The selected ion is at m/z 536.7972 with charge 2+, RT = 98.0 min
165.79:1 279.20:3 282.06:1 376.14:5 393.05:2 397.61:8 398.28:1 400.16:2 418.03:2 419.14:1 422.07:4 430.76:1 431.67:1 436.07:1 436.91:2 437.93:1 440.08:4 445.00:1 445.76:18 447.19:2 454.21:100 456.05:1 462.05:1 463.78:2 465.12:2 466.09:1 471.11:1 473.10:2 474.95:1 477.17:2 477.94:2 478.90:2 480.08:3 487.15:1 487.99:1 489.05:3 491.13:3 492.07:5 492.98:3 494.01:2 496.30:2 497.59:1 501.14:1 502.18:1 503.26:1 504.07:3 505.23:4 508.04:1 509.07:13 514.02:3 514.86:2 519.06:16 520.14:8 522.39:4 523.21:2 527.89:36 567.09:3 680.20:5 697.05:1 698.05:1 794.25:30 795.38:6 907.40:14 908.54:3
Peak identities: 527.89 precursor-H2O(2+) | 794.25 b5 | 907.40 b6 | 795.38 b5+i | 376.14 y3-NH3 | 489.05 y4-NH3 | 908.54 b6+i | 480.08 b2 | 567.09 b3
Assignment: (tmt)-YSSLNLF (confident, 98%)
Precursor mass error: -0.5 ppm
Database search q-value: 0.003
Neutral mass: 1071.580 Da
Termini: one end was not made by the enzyme
Order not shown by the fragments: Y1-S2, L4-N5

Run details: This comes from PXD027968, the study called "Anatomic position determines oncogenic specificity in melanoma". The sample under study is from Homo sapiens. The sample: strain: WM3918; material: melanoma cells; genotype: CRKL overexpression; extract: anti-V5 immunoprecipitation; multiplexed groups: V5-tagged CRKL bait (6 replicates) and untagged CRKL control (5 replicates). Cleavage enzyme: trypsin. Instrument and fragmentation method: Orbitrap Fusion Lumos, CID. Fragment masses are of low resolution, good to about 0.5 m/z.